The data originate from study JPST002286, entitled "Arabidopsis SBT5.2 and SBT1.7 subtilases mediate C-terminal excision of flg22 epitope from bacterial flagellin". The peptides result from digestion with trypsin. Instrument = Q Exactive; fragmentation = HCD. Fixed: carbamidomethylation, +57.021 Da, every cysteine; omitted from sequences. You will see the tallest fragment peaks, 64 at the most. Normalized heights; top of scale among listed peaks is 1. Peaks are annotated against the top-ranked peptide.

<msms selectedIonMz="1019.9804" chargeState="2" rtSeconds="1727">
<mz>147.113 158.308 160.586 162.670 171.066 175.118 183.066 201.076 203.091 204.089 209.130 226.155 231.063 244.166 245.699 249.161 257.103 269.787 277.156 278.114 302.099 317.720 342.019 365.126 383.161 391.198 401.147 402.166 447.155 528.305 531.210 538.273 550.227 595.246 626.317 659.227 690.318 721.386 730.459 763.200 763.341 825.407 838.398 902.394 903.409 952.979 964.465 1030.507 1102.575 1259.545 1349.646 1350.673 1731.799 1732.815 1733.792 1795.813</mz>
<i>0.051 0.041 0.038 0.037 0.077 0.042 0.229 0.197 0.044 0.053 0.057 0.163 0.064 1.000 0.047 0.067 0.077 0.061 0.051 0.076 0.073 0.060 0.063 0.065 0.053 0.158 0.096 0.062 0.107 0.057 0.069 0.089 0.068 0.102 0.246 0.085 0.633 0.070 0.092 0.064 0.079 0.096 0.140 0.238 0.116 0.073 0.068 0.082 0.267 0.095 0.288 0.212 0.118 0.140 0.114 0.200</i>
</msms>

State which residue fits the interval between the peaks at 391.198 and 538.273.
The spacing comes out at 147.075. That corresponds to phenylalanine (F), residue mass 147.068.

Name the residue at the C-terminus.
K, lysine.

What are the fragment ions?
147.113 [y1]; 244.166 [y2]; 690.318 [y6]; 902.394 [y8]; 1030.507 [y9]; 277.156 [b2]; 391.198 [b3]; 538.273 [b4]; 1349.646 [b11]; 1795.813 [b15]; 226.155 [y2-H2O]; 626.317 [y6-CH4SO]; 838.398 [y8-CH4SO]; 763.341 [b6-NH3]; 1731.799 [b15-CH4SO]; 249.161 [a2]; 278.114 [internal-YN]; 447.155 [internal-DPSM[Oxidation]]; 1732.815 [b15-CH4SO isotope]

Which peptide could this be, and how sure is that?
LYNFQNTQKPDPSM[Oxidation]DPK
Est. probability: 0.99
Could also be: none

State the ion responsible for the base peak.
The peak at m/z 244.166 is y2: the last 2 residues (PK), charge 1+.